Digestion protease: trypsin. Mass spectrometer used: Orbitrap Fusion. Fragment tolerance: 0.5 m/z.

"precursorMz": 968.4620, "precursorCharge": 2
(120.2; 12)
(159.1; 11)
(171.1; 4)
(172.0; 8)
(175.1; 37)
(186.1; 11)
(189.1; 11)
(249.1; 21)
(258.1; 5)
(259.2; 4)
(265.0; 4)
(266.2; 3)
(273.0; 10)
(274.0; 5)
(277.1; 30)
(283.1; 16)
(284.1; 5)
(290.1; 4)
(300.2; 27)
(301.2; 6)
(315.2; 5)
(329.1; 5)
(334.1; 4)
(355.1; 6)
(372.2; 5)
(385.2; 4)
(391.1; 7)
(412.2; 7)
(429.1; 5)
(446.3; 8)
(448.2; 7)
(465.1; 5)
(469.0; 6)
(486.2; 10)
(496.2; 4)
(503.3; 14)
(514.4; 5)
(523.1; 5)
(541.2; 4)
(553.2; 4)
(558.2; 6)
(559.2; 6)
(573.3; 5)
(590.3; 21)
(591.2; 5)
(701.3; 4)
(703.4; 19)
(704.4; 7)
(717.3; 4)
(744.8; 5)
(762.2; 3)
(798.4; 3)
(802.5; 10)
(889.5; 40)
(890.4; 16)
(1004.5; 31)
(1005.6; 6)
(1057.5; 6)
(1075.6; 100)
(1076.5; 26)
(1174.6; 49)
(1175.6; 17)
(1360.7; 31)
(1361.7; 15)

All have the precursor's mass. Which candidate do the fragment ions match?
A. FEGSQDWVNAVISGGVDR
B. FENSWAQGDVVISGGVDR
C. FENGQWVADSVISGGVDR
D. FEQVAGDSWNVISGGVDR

FENGQWVADSVISGGVDR, labeled C.

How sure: secure, 99%
Peak annotations:
159.1	immonium W
175.1	y1
249.1	a2
277.1	b2
290.1	y2
372.2	y3-NH3
391.1	b3
446.3	y4
448.2	b4
486.2	y5-NH3
503.3	y5
558.2	b5-H2O
559.2	b5-NH3
573.3	y6-NH3
590.3	y6
591.2	y6 M+1
703.4	y7
704.4	y7 M+1
744.8	y14 2+
762.2	b6
802.5	y8
889.5	y9
890.4	y9 M+1
1004.5	y10
1005.6	y10 M+1
1057.5	y11-H2O
1075.6	y11
1076.5	y11 M+1
1174.6	y12
1175.6	y12 M+1
1360.7	y13
1361.7	y13 M+1